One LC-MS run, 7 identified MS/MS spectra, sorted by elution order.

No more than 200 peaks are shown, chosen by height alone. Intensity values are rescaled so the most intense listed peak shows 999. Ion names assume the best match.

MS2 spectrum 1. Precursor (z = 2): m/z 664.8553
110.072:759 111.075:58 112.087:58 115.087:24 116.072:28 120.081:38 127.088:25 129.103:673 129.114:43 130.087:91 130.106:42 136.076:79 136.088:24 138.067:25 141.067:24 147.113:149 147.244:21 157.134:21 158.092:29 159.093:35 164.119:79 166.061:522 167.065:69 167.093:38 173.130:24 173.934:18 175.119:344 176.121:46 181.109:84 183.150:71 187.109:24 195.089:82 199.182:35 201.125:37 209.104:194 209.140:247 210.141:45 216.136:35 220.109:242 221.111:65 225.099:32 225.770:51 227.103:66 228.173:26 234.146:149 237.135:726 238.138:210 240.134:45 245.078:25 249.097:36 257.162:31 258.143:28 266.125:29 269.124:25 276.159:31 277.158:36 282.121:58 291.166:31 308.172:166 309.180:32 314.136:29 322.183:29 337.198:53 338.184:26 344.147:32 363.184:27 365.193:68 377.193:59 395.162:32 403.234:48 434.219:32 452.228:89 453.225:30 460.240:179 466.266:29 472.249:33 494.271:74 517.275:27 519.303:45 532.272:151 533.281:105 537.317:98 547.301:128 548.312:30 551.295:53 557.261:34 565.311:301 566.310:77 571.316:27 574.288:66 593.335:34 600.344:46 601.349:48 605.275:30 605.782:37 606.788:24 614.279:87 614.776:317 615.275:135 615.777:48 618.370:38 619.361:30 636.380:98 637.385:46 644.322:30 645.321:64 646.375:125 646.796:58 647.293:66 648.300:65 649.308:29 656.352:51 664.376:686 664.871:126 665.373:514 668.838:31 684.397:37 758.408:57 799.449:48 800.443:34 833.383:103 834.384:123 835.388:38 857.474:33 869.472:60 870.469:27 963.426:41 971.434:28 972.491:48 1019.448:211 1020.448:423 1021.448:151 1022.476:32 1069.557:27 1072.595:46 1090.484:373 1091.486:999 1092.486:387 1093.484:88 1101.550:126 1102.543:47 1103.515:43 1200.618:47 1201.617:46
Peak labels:
129.103  y1-H2O
460.240  y4
147.113  y1
234.146  y2
1101.550  y10
130.087  y1-NH3
574.288  y5
645.321  y6
869.472  b8
758.408  y7
656.352  prec-NH3^2
972.491  y9
1200.618  y11
1201.617  y11 M+1
130.106  y1-H2O M+1
684.397  b6
216.136  y2-H2O
557.261  y5-NH3
857.474  y8
472.249  b4
870.469  b8 M+1
571.316  b5
363.184  y3
228.173  b2
Match: KVEDVLANPESK
Est. probability: 90%
Share of listed intensity explained: 14%
Probably mixed in: VHAGEWDEVER (2+, m/z 663.81): y1 175.119, b2 237.135, b3 308.172, b4 365.193, y3 403.234, y4 532.272, y6 833.383, y8 1019.448, y9 1090.484

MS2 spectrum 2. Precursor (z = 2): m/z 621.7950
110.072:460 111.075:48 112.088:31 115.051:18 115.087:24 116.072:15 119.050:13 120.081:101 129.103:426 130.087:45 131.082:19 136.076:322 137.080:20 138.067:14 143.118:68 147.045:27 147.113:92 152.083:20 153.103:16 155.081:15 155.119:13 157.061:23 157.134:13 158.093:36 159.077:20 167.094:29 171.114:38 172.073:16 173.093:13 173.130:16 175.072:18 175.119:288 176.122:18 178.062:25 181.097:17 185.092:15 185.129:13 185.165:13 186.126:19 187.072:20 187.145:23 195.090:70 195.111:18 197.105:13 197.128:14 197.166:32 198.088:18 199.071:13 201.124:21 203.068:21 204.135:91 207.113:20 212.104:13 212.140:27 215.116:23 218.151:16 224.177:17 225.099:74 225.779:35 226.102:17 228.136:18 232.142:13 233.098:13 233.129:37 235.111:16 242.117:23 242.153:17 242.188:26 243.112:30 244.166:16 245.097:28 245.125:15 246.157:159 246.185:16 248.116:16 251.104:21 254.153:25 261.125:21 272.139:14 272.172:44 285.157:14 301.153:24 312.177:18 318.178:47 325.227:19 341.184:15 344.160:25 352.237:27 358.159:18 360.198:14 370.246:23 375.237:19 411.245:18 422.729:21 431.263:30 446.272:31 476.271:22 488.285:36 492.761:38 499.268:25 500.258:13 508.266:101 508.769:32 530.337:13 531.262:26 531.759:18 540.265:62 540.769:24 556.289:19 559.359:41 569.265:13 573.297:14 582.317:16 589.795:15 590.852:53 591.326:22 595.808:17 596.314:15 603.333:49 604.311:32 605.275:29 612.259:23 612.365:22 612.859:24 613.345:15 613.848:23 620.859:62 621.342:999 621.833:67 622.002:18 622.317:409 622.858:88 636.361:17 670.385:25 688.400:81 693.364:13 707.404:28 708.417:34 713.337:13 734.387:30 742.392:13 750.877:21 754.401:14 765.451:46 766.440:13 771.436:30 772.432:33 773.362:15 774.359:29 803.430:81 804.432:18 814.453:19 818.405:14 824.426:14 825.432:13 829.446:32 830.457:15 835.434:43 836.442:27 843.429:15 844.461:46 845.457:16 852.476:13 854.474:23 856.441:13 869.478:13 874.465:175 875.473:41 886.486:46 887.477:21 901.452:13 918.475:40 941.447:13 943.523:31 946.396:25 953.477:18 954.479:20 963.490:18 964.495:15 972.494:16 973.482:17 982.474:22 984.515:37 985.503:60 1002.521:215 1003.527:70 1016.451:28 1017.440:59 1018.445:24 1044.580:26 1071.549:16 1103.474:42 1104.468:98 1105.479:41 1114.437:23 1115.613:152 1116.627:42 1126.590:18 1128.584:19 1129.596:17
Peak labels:
129.103  y1-H2O
136.076  immonium Y
508.266  y10-CH4SO^2
147.113  y1
204.135  y2
540.265  y10^2
318.178  y3
130.087  y1-NH3
835.434  y8
918.475  y9-CH4SO
233.129  a2
508.769  y10-CH4SO^2 M+1
431.263  y4
771.436  y8-CH4SO
734.387  y7
243.112  b2-H2O
836.442  y8 M+1
531.262  y10-H2O^2
344.160  b3-CH4SO
301.153  y3-NH3
540.769  y10^2 M+1
982.474  y9
261.125  b2
137.080  immonium Y M+1
186.126  y2-H2O
531.759  y10-H2O^2 M+1
589.795  prec-CH4SO^2
818.405  y8-NH3
530.337  y5
Match: YPM(ox)TGM(ox)VLNGK
Est. probability: 99%
Share of listed intensity explained: 19%
Probably mixed in: KLQADELATVR (2+, m/z 622.35): y1 175.119, b2 242.188, b3 370.246, y3 375.237, y4 446.272, y5 559.359, y6 688.400, y7 803.430, b8 869.478, y8 874.465, y9 1002.521, y10 1115.613

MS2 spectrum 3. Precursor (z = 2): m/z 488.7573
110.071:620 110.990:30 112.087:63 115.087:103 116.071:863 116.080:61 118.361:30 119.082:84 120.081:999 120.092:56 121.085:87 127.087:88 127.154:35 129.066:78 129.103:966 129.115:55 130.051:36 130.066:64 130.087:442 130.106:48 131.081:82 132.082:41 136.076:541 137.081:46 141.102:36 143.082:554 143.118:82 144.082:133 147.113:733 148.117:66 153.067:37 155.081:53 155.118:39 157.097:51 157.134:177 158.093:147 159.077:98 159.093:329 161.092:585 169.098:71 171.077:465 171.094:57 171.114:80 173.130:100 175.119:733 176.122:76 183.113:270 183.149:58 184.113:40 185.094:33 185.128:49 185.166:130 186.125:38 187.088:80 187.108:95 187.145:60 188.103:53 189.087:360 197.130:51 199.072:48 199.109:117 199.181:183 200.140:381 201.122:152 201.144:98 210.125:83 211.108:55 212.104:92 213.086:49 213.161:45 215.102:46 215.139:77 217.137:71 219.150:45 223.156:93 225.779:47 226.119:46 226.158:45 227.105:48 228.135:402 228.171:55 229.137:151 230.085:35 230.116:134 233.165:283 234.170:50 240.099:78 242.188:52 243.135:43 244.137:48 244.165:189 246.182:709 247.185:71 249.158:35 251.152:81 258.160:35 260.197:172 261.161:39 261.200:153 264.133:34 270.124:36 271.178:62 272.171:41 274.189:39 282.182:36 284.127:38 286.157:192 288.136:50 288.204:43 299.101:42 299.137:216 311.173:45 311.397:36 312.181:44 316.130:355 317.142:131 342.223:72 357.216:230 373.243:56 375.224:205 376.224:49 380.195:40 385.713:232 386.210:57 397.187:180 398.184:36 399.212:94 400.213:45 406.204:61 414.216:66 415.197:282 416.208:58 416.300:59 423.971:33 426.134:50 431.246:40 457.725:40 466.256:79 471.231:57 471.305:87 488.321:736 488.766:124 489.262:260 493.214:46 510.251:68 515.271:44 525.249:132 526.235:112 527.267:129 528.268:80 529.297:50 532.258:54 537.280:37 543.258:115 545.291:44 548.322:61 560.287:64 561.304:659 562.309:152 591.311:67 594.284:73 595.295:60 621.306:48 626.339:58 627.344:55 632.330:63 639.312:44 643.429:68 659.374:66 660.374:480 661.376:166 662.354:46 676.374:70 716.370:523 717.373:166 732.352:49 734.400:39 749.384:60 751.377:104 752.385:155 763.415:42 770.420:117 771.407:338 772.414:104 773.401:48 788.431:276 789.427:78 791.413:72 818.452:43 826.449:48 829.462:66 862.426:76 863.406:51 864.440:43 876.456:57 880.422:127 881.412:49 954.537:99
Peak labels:
129.103  y1-H2O
147.113  y1
246.182  y2
561.304  y4
161.092  a2
660.374  y5
171.077  b2-H2O
130.087  y1-NH3
189.087  b2
771.407  y6-NH3
159.093  immonium W
415.197  internal VWE
788.431  y6
385.713  y6-H2O^2
357.216  y3-H2O
299.137  b3-H2O
375.224  y3
397.187  internal VWE-H2O
661.376  y5 M+1
562.309  y4 M+1
317.142  b3
770.420  y6-H2O
543.258  internal QVWE
772.414  y6-NH3 M+1
789.427  y6 M+1
247.185  y2 M+1
414.216  internal QVW
148.117  y1 M+1
228.171  y2-H2O
376.224  y3 M+1
Match: STQVWEVK
Est. probability: 99%
Share of listed intensity explained: 33%
Probably mixed in: M(ox)DYM(ox)DFVQSHR (3+, m/z 487.53): y1 175.119, y2 312.181, y3 399.212, b3 426.134, y4 527.267, y5 626.339, y6 773.401

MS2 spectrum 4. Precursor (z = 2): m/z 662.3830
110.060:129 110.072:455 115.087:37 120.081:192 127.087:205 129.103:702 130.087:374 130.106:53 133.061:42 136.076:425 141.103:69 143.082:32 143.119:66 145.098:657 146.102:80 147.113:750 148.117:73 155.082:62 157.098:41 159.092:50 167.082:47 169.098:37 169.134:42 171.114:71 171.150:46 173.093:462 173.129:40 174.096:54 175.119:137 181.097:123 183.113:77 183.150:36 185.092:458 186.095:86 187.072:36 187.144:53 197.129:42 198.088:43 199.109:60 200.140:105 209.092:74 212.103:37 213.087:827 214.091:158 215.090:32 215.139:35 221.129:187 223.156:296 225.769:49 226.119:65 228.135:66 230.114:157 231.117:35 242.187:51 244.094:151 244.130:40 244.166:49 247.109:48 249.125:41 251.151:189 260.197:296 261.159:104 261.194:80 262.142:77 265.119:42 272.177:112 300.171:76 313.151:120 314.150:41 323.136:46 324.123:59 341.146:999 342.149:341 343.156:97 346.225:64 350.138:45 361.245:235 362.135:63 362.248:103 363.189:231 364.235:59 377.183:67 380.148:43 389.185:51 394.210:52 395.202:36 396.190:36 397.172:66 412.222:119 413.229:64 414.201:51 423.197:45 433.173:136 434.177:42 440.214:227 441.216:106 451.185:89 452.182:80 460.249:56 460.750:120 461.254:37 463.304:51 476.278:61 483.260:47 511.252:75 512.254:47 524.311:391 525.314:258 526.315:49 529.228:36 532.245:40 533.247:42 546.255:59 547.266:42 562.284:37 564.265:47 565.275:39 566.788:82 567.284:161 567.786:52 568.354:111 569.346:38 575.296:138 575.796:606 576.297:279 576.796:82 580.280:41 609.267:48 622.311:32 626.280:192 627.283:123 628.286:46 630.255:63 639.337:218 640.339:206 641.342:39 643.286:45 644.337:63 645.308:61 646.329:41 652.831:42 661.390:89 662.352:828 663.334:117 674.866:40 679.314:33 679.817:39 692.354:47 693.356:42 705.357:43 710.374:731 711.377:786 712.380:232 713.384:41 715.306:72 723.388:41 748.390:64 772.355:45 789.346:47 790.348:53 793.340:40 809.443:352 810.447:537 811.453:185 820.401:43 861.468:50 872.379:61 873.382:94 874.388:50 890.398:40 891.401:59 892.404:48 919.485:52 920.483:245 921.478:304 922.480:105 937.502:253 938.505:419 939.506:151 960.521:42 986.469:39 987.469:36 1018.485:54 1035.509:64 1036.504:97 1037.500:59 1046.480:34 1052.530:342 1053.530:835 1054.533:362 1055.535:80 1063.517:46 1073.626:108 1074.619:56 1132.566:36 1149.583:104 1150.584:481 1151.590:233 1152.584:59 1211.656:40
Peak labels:
147.113  y1
129.103  y1-H2O
110.072  immonium H
130.087  y1-NH3
223.156  a2
251.151  b2
1073.626  y10
261.159  y2
148.117  y1 M+1
346.225  b3-H2O
748.390  y7
644.337  y6-NH3
364.235  b3
130.106  y1-H2O M+1
463.304  b4
861.468  y8
244.130  y2-NH3
562.284  y5
Match: HIIVISVDSVNK
Est. probability: 90%
Share of listed intensity explained: 13%
Probably mixed in: ATPDQVADYTLK (2+, m/z 661.33): b2 173.093, y2 260.197, y3 361.245, y4 524.311, y5 639.337, y6 710.374, y7 809.443, y8 937.502, y9 1052.530, y10 1149.583

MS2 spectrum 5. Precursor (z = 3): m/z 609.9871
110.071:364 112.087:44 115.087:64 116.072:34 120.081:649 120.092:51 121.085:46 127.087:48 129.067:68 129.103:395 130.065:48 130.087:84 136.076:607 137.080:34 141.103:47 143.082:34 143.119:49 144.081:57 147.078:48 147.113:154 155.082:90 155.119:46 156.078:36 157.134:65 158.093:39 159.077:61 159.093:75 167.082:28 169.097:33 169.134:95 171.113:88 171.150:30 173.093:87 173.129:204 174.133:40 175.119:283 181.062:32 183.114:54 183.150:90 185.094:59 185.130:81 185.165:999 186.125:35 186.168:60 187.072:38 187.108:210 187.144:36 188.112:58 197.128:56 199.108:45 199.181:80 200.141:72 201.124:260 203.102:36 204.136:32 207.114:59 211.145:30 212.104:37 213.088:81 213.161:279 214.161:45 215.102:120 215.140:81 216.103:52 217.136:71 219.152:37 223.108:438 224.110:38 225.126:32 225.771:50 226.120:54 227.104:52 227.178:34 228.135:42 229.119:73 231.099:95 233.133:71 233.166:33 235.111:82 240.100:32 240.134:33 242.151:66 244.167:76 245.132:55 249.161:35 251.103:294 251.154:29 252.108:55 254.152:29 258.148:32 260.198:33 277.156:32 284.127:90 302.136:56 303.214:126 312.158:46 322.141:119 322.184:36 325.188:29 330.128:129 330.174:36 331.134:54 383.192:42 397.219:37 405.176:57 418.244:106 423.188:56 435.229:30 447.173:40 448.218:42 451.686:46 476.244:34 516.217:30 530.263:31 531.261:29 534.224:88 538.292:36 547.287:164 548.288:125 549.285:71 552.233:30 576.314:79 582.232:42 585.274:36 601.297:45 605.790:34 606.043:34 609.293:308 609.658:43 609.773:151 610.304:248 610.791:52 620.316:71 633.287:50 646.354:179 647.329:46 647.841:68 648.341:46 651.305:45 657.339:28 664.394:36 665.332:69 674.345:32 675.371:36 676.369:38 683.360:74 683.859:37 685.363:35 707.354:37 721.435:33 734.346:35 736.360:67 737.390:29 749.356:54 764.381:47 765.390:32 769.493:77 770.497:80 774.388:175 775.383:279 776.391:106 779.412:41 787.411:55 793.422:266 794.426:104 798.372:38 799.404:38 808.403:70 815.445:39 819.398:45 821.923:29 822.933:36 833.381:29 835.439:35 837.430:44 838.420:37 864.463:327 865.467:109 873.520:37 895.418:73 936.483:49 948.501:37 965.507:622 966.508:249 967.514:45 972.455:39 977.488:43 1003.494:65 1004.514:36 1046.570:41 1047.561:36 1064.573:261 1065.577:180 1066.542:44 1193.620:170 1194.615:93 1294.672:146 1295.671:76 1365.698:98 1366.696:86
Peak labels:
185.165  a2
120.081  immonium F
965.507  y8
136.076  immonium Y
223.108  internal SY-CO
129.103  y1-H2O
864.463  y7
251.103  internal SY
213.161  b2
793.422  y6
1064.573  y9
201.124  internal VT
966.508  y8 M+1
187.108  internal VS
173.129  internal VT-CO
1065.577  y9 M+1
646.354  y5
1193.620  y10
547.287  y4
147.113  y1
1294.672  y11
303.214  y2
322.141  internal SYA
865.467  y7 M+1
418.244  y3
794.426  y6 M+1
1365.698  y12
231.099  internal TE
1194.615  y10 M+1
284.127  internal ATE-H2O
155.082  internal AT-H2O
173.093  internal AT
1366.696  y12 M+1
130.087  y1-NH3
235.111  internal YA
213.088  internal TE-H2O
1295.671  y11 M+1
683.360  y12^2
229.119  internal EV
808.403  y14^2
647.841  y11^2
186.168  a2 M+1
207.114  internal YA-CO
188.112  internal VS M+1
423.188  internal SYAT
302.136  internal ATE
252.108  internal SY M+1
183.114  internal VT-H2O
764.381  b7
121.085  immonium F M+1
648.341  y11^2 M+1
967.514  y8 M+2
112.087  immonium R-NH3
1046.570  y9-H2O
174.133  internal VT-CO M+1
799.404  y14-H2O^2
224.110  internal SY-CO M+1
397.219  y6^2
683.859  y12^2 M+1
1047.561  y9-NH3
203.102  internal TE-CO
137.080  immonium Y M+1
169.097  internal VS-H2O
674.345  y12-H2O^2
765.390  b7 M+1
530.263  y4-NH3
Match: LVSYATEVTAFVEDRK
Est. probability: 99%
Share of listed intensity explained: 55%

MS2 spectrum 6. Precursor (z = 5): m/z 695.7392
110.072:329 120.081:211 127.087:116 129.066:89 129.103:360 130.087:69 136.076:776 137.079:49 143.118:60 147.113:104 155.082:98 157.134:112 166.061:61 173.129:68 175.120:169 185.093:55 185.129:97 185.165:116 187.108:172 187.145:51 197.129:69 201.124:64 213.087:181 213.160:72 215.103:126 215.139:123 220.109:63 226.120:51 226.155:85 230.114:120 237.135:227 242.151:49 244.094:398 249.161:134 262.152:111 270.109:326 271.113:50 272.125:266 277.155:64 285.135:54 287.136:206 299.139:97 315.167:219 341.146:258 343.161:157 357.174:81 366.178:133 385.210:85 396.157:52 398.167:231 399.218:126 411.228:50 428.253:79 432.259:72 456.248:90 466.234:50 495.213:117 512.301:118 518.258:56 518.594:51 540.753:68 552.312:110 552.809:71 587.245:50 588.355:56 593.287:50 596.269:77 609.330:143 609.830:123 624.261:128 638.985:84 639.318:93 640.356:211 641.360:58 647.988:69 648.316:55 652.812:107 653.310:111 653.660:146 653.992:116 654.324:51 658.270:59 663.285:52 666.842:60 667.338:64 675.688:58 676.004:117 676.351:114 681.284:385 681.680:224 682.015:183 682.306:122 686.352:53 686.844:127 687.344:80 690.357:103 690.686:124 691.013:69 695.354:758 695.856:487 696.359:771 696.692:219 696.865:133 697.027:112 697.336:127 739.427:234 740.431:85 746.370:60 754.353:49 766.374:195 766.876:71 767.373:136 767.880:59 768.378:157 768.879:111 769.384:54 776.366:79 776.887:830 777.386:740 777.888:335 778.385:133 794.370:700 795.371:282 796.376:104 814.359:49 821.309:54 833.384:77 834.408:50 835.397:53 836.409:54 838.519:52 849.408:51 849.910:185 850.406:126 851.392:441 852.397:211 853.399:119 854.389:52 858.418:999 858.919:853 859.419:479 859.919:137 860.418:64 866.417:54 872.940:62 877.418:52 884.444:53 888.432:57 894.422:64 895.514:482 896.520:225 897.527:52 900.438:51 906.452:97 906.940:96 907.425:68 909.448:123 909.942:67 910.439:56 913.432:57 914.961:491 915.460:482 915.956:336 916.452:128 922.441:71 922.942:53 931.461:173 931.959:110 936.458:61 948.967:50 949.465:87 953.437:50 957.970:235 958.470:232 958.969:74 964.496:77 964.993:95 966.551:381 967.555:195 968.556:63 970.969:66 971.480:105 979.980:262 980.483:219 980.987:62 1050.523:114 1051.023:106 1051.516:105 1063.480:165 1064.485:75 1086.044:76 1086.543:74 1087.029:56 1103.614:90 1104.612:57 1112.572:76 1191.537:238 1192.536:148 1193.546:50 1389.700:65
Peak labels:
858.418  y15^2
858.919  y15^2 M+1
776.887  y14^2
136.076  immonium Y
777.386  y14^2 M+1
794.370  b7
914.961  y16^2
915.460  y16^2 M+1
895.514  y8
859.419  y15^2 M+2
851.392  b8
244.094  internal DQ
681.284  b6
966.551  y9
915.956  y16^2 M+2
777.888  y14^2 M+2
110.072  immonium H
270.109  internal GPD
795.371  b7 M+1
272.125  internal GDV
341.146  b6^2
1191.537  b11
739.427  y6
398.167  internal GPDQ
237.135  b2
896.520  y8 M+1
681.680  y18^3
852.397  b8 M+1
640.356  y5
967.555  y9 M+1
766.374  a7
849.910  y15-NH3^2
682.015  y18^3 M+1
213.087  internal PD
187.108  internal DV-CO
175.120  y1
1063.480  b10
768.378  y14-NH3^2
343.161  internal AGDV
1192.536  b11 M+1
609.330  y11^2
859.919  y15^2 M+3
767.373  a7 M+1
249.161  internal LY-CO
366.178  b3
778.385  y14^2 M+3
916.452  y16^2 M+3
624.261  b5
686.844  y13-NH3^2
215.103  internal DV
850.406  y15-NH3^2 M+1
609.830  y11^2 M+1
853.399  b8 M+2
512.301  y4
185.165  internal VL-CO
127.087  internal GP-CO
1050.523  y19^2
157.134  internal LA-CO
262.152  y2
653.310  b12^2 M+1
768.879  y14-NH3^2 M+1
552.312  y10^2
652.812  b12^2
1051.023  y19^2 M+1
1051.516  y19^2 M+2
796.376  b7 M+2
155.082  internal GP
906.452  y16-NH3^2
185.129  internal LA
964.993  y17^2 M+1
1103.614  y10
129.066  internal AG
740.431  y6 M+1
385.210  internal GDVL
687.344  y13-NH3^2 M+1
776.366  b7-H2O
596.269  b11^2
833.384  b8-H2O
964.496  y17^2
1086.044  y20^2
1064.485  b10 M+1
1086.543  y20^2 M+1
213.160  internal VL
552.809  y10^2 M+1
1389.700  y13
277.155  internal LY
667.338  y12^2 M+1
968.556  y9 M+2
666.842  y12^2
641.360  y5 M+1
1104.612  y10 M+1
518.258  y14^3
185.093  internal PD-CO
769.384  y14-NH3^2 M+2
686.352  y13-H2O^2
897.527  y8 M+2
518.594  y14^3 M+1
849.408  y15-H2O^2
271.113  internal GPD M+1
1193.546  b11 M+2
137.079  immonium Y M+1
242.151  internal QL
Match: VHEEEGIGPDQLAGDVLYYGDNHAGVVQLHSR
Est. probability: 99%
Share of listed intensity explained: 65%

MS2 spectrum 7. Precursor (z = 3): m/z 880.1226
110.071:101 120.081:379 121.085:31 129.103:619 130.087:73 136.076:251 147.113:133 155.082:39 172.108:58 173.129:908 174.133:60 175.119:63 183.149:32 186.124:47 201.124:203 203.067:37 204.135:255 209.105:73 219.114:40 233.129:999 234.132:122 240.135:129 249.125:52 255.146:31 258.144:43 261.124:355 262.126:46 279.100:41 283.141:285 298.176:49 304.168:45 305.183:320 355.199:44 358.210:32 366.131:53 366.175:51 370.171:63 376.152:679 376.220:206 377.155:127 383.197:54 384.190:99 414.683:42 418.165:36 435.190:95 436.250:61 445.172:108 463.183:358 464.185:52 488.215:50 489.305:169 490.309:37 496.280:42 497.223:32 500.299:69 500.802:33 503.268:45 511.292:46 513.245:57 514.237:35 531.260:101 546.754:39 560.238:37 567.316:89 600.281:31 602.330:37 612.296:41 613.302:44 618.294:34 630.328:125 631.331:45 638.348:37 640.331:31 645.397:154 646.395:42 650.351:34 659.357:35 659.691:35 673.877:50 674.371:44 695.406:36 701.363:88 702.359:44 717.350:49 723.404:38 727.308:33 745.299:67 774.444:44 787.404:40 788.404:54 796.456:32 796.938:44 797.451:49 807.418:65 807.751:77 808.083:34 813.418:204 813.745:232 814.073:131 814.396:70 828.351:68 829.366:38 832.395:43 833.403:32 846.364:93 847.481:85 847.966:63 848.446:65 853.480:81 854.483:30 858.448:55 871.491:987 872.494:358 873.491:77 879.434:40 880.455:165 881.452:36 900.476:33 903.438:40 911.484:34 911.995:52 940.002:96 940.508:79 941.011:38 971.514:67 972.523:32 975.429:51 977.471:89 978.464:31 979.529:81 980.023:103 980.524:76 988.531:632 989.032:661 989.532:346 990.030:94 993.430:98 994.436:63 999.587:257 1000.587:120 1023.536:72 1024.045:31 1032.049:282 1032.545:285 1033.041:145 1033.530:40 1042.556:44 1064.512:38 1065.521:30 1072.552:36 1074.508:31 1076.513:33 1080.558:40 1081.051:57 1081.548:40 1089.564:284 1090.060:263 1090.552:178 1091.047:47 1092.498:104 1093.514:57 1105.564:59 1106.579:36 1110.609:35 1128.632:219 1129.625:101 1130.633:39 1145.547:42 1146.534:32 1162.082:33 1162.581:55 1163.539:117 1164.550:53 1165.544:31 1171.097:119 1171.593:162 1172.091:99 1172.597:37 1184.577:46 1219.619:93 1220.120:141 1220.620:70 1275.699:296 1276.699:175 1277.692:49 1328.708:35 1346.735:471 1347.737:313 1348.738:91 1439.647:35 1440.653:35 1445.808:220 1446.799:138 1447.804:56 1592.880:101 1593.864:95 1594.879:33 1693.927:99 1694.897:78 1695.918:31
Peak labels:
233.129  internal PY-CO
871.491  y9
173.129  a2
376.152  internal PYD
989.032  y19^2 M+1
988.531  y19^2
129.103  y1-H2O
1346.735  y13
120.081  immonium F
872.494  y9 M+1
463.183  internal PYDS
261.124  internal PY
989.532  y19^2 M+2
305.183  y3
1347.737  y13 M+1
1275.699  y12
283.141  internal PGQ
1032.545  y20^2 M+1
1089.564  y21^2
1032.049  y20^2
1090.060  y21^2 M+1
999.587  y10
204.135  y2
136.076  immonium Y
813.745  y23^3 M+1
1445.808  y14
1128.632  y11
376.220  y4
813.418  y23^3
201.124  b2
1276.699  y12 M+1
489.305  y5
1171.593  y22^2 M+1
645.397  y7
1033.041  y20^2 M+2
1220.120  y23^2 M+1
1446.799  y14 M+1
147.113  y1
814.073  y23^3 M+2
240.135  internal EK-H2O
377.155  internal PYD M+1
630.328  internal PGQTFV
234.132  internal PY-CO M+1
1000.587  y10 M+1
1171.097  y22^2
980.023  y19-H2O^2 M+1
531.260  internal PGQTF
1592.880  y15
1129.625  y11 M+1
1172.091  y22^2 M+2
384.190  internal PGQT
1693.927  y16
940.002  y18^2
990.030  y19^2 M+3
1219.619  y23^2
1348.738  y13 M+2
567.316  internal PEGVLA
979.529  y19-H2O^2
853.480  y9-H2O
940.508  y18^2 M+1
873.491  y9 M+2
980.524  y19-H2O^2 M+2
130.087  y1-NH3
1023.536  y20-NH3^2
1220.620  y23^2 M+2
500.299  y10^2
370.171  internal SPGQ
436.250  y9^2
174.133  a2 M+1
1081.051  y21-NH3^2
1447.804  y14 M+2
1162.581  y22-NH3^2
383.197  internal PEGV
366.131  internal YDS
464.185  internal PYDS M+1
249.125  internal TF
673.877  y13^2
1277.692  y12 M+2
298.176  b3
186.124  y2-H2O
262.126  internal PY M+1
631.331  internal PGQTFV M+1
796.938  y15^2
355.199  internal EKP
774.444  y8
258.144  internal EK
496.280  internal PEGVL
279.100  internal YD
219.114  internal AF
1081.548  y21-NH3^2 M+1
1080.558  y21-H2O^2
155.082  internal PG
1130.633  y11 M+2
723.404  y14^2
941.011  y18^2 M+2
1172.597  y22^2 M+3
203.067  internal DS
560.238  internal PYDSP
638.348  y12^2
490.309  y5 M+1
1110.609  y11-H2O
911.484  y17^2
500.802  y10^2 M+1
1162.082  y22-H2O^2
358.210  y4-H2O
1024.045  y20-NH3^2 M+1
121.085  immonium F M+1
854.483  y9-H2O M+1
Match: SLPYDSPGQTFVAFEKPEGVLATGK
Est. probability: 99%
Share of listed intensity explained: 78%; Protein: Coatomer subunit gamma (LOC123121694, A0A1D5SRA5)

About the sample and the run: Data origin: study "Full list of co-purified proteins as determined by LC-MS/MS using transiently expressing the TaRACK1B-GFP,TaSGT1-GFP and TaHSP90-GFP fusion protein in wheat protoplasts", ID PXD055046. The sample derives from Triticum aestivum. GFP-tagged wheat proteins TaRACK1B, TaSGT1 and TaHSP90 were transiently expressed in wheat protoplasts and immunoprecipitated to identify their co-purifying interacting proteins by LC-MS/MS. Each run holds the pull-down of one bait protein. Digestion of the proteins employed trypsin. The fragments were produced by HCD.